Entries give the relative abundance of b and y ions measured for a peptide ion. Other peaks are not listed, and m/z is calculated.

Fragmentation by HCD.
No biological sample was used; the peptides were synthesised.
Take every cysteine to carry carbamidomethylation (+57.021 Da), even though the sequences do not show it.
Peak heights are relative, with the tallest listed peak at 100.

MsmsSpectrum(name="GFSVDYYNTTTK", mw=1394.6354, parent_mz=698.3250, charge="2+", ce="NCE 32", mz=[147.1128,205.0972,248.1605,292.1292,349.2082,391.1976,445.7163,450.2558,506.2245,564.2988,669.2878,727.3621,890.4254,1005.4524,1104.5208,1191.5529], intensity=[5.6,51.1,9.8,38.7,15.9,0.5,0.7,17.7,1.5,26.6,0.7,42.0,40.4,100.0,20.2,30.5], annotation=["y1","b2","y2","b3","y3","b4","y7²⁺","y4","b5","y5","b6","y6","y7","y8","y9","y10"])

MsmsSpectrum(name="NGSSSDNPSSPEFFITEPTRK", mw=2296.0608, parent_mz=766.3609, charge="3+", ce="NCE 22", mz=[172.0717,259.1037,346.1357,366.2060,422.7480,501.3144,548.1947,569.8164,630.3569,662.2376,682.8641,726.3801,731.4046,769.8961,818.4225,844.4887,875.4440,932.9574,976.4734,1019.9894,1063.5055], intensity=[22.3,17.1,4.1,4.1,2.7,7.8,8.5,2.3,3.0,6.7,9.8,12.1,12.7,8.5,100.0,4.2,28.0,19.8,31.1,49.0,15.5], annotation=["b2","b3","b4","y6²⁺","y7²⁺","y4","b6","y9²⁺","y5","b7","y11²⁺","y12²⁺","y6","y13²⁺","y14²⁺","y7","y15²⁺","y16²⁺","y17²⁺","y18²⁺","y19²⁺"])

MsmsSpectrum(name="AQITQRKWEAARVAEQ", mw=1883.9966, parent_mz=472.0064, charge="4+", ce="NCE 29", mz=[147.0764,200.1030,276.1190,313.1870,413.7483,414.2347,480.6004,491.2637,506.7880,524.9462,537.3022,542.2933,562.6409,571.3093,580.3164,594.3120,602.3256,605.3271,606.8278,672.3625,673.3628,698.3944,736.3918,744.3999,786.9157,805.4497,869.9710,873.4424], intensity=[36.6,86.5,0.6,6.4,1.7,2.0,8.8,0.8,8.0,8.6,22.0,5.3,36.1,34.2,100.0,36.4,1.5,3.4,1.5,2.4,3.2,1.2,3.0,5.3,10.1,1.8,2.3,2.0], annotation=["y1","b2","y2","b3","b7²⁺","b4","b12³⁺","y12³⁺","b8²⁺","y13³⁺","b14³⁺","b5","y14³⁺","b9²⁺","b15³⁺","y10²⁺","y5","y15³⁺","b10²⁺","y11²⁺","y6","b6","y12²⁺","y7","y13²⁺","b14²⁺","b15²⁺","y8"])

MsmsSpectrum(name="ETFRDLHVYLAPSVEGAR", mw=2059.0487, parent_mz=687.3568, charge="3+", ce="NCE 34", mz=[175.1190,266.1479,303.1775,358.1903,432.2201,450.2221,499.7563,531.2885,581.2880,618.3206,637.8300,649.2940,673.3486,715.3734,762.3781,786.4105,879.4465,998.5054,1062.5579,1161.6262,1345.6899], intensity=[15.5,2.9,12.7,14.9,5.5,100.0,61.4,4.5,33.3,15.6,11.3,20.3,4.1,92.4,32.6,43.4,1.6,5.3,31.8,8.3,2.4], annotation=["y1","y5²⁺","y3","y7²⁺","y4","b7²⁺","b8²⁺","y5","b9²⁺","y6","b10²⁺","b5","b11²⁺","y7","b6","y8","b15²⁺","b8","y10","y11","b11"])

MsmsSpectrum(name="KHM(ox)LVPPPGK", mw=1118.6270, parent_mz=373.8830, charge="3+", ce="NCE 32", mz=[147.1128,204.1343,207.1019,248.1499,263.6440,266.1612,301.1870,313.1782,398.2398,413.1966,495.2926,526.2806,625.3490], intensity=[39.0,17.1,2.7,19.6,5.7,16.9,57.2,3.1,100.0,16.1,51.8,15.2,6.2], annotation=["y1","y2","b3²⁺","y5²⁺","b4²⁺","b2","y3","b5²⁺","y4","b3","y5","b4","b5"])

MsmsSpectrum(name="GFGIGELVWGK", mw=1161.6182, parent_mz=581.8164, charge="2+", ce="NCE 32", mz=[147.1128,204.1343,205.0972,262.1186,375.2027,390.2136,432.2242,451.2607,489.2820,553.3057,561.2667,602.3661,674.3508,731.4086,773.4192,788.4301,901.5142,958.5356], intensity=[4.8,21.8,31.9,56.0,3.0,62.8,0.8,1.2,16.1,0.5,1.1,12.5,0.6,9.1,0.8,100.0,9.3,43.8], annotation=["y1","y2","b2","b3","b4","y3","b5","y8²⁺","y4","y10²⁺","b6","y5","b7","y6","b8","y7","y8","y9"])

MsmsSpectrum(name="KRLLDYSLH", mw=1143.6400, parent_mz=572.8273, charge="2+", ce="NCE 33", mz=[156.0768,269.1608,285.2033,313.7029,356.1928,395.2345,398.2874,438.7505,495.2926,508.7798,511.3715,519.2562,626.3984,634.2831,747.3672,789.4617,860.4512,876.4938,989.5778], intensity=[100.0,6.3,1.7,0.3,1.8,0.4,0.4,1.0,0.3,0.5,1.1,3.0,12.8,0.5,0.2,1.7,0.8,5.6,9.7], annotation=["y1","y2","b2","b5²⁺","y3","b6²⁺","b3","b7²⁺","b8²⁺","y8²⁺","b4","y4","b5","y5","y6","b6","y7","b7","b8"])

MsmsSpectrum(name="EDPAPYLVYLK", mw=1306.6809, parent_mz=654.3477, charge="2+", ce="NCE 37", mz=[147.1128,245.0768,260.1969,342.1296,413.1667,423.2602,448.2680,483.7866,522.3286,532.3130,635.4127,798.4760,895.5287,966.5659,1063.6187], intensity=[28.2,30.1,21.4,5.6,2.3,42.9,47.9,3.7,28.4,1.7,33.1,26.3,100.0,15.7,10.3], annotation=["y1","b2","y2","b3","b4","y3","y7²⁺","y8²⁺","y4","y9²⁺","y5","y6","y7","y8","y9"])

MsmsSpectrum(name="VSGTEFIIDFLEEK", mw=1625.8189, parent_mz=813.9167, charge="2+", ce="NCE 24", mz=[147.1128,187.1077,244.1292,276.1554,345.1768,405.1980,447.2344,474.2195,503.7764,518.2820,577.3106,621.2878,641.8319,665.3505,692.3558,720.8665,734.3719,764.3825,780.3774,847.4560,893.4615,962.4829,1006.5455,1109.5514,1153.6140,1222.6354,1282.6565,1351.6780,1383.7042,1440.7257,1480.7206,1527.7577], intensity=[7.3,23.1,4.2,15.8,18.3,23.0,1.5,21.6,0.3,14.3,1.1,20.0,1.5,21.1,2.1,5.2,23.5,12.4,61.6,9.1,100.0,5.0,66.1,4.2,76.5,3.6,32.2,1.9,7.4,23.2,1.4,9.5], annotation=["y1","b2","b3","y2","b4","y3","y7²⁺","b5","y8²⁺","y4","y9²⁺","b6","y10²⁺","y5","y11²⁺","y12²⁺","b7","y13²⁺","y6","b8","y7","b9","y8","b10","y9","b11","y10","b12","y11","y12","b13","y13"])